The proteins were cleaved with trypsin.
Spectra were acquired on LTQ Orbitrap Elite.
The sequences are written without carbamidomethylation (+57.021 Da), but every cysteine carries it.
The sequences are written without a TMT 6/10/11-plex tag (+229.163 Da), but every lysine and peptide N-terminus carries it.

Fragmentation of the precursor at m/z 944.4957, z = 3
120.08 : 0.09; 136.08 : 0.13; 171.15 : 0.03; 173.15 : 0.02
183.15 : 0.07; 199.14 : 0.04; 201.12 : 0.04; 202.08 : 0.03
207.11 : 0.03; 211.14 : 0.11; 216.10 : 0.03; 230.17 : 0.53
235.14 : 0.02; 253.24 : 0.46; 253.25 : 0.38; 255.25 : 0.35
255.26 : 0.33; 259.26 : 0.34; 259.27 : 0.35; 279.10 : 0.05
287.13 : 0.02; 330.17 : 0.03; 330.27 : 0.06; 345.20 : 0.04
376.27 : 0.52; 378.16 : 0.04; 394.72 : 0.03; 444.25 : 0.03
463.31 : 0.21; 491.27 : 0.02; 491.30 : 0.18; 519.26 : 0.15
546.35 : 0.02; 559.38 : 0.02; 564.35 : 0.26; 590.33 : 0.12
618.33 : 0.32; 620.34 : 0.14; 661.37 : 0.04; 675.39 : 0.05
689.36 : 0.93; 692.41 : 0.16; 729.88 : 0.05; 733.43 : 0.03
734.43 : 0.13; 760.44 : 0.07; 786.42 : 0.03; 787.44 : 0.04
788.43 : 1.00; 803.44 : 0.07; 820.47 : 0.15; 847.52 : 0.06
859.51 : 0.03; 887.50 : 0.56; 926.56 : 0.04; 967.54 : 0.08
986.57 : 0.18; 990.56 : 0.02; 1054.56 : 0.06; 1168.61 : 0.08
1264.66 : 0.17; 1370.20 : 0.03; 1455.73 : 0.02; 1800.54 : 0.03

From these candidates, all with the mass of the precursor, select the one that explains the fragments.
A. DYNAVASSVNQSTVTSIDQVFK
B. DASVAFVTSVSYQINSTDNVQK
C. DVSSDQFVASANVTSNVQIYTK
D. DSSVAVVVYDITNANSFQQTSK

Result: D, DSSVAVVVYDITNANSFQQTSK. The b and y ions that match come to 2 for A, 2 for B, 3 for C and 16 for D.

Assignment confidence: almost certain
Ion assignments: immonium F 120.08, immonium Y 136.08, VV-28 internal 171.15, VV internal 199.14, NS internal 202.08, TN internal 216.10, intact tag 230.17, YD internal 279.10, TNA internal 287.13, DIT internal 330.17, b1 345.20, y1 376.27, VYD internal 378.16, y2 463.31, a3 491.27, b3 519.26, y3-18 546.35, y3 564.35, a4 590.33, b4 618.33, a5 661.37, y4-17 675.39, b5 689.36, y4 692.41, a6 760.44, b6 788.43, y5-17 803.44, y5 820.47, a7 859.51, b7 887.50, y6 967.54, b8 986.57, y7 1054.56, y8 1168.61, b10 1264.66